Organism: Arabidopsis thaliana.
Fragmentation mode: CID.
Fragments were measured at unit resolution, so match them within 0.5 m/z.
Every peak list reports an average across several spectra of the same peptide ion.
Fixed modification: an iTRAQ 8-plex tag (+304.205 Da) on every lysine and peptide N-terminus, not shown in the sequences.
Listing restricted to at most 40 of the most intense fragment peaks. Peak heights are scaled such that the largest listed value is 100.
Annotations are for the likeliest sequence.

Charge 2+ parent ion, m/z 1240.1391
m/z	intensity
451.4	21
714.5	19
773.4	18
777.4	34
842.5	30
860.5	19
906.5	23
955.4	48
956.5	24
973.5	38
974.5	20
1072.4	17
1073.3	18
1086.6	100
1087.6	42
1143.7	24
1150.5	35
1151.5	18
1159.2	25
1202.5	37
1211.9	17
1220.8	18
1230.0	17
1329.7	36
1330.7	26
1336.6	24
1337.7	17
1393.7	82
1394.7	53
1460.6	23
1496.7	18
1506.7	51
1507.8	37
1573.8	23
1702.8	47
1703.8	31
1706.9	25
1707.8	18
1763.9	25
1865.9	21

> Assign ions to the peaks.
451.4 (y1 +K), 777.4 (y3 +YY), 906.5 (y4 +E), 1150.5 (y6 +ML), 1336.6 (y8 +GE), 1393.7 (y9 +G), 1506.7 (y10 +I), 1706.9 (y12 +SI), 773.4 (b4), 860.5 (b5 +S), 973.5 (b6 +I), 1086.6 (b7 +I), 1143.7 (b8 +G), 1329.7 (b10 +GE), 1460.6 (b11 +M), 1573.8 (b12 +L), 1702.8 (b13 +E), 1865.9 (b14 +Y), 842.5 (b5-H2O), 955.4 (b6-H2O), 956.5 (b6-H2O iso1), 974.5 (b6 iso1), 1087.6 (b7 iso1), 1151.5 (y6 iso1), 1330.7 (b10 iso1), 1337.7 (y8 iso1), 1394.7 (y9 iso1), 1507.8 (y10 iso1), 1703.8 (b13 iso1), 1707.8 (y12 iso1)

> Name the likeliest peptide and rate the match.
SMSYSIIGGEMLEYYK
Conf.: 0.99
Next best: none

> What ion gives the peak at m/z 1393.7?
What appears at m/z 1393.7 is y9, namely the last 9 residues (GGEMLEYYK), charge 1+.

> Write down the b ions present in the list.
b4, b5, b6, b7, b8, b10, b11, b12, b13 and b14.